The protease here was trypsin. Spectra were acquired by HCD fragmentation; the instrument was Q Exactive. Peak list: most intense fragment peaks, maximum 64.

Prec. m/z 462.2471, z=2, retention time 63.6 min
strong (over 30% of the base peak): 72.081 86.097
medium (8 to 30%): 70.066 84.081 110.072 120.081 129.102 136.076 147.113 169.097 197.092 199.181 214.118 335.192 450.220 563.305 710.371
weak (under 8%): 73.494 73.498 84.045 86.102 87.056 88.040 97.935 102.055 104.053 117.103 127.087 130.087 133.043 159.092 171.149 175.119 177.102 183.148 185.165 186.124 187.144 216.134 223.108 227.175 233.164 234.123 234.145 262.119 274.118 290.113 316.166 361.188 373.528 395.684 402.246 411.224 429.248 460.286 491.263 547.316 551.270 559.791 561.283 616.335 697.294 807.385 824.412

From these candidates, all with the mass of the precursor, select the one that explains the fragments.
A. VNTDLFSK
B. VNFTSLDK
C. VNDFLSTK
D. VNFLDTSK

Pick D, VNFLDTSK. b and y ions with a match: 5 for A, 6 for B, 5 for C and 9 for D.

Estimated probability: 0.99
Fragment ions: 72.08 immonium V, 84.08 immonium K-NH3, 86.10 immonium L/I, 87.06 immonium N, 88.04 immonium D, 120.08 immonium F, 129.10 y1-H2O, 130.09 y1-NH3, 147.11 y1, 186.12 a2, 197.09 b2-NH3, 214.12 b2, 216.13 y2-H2O, 234.12 NF-CO internal, 234.15 y2, 262.12 NF internal, 335.19 y3, 361.19 b3, 450.22 y4, 563.31 y5, 710.37 y6, 807.39 y7-NH3, 824.41 y7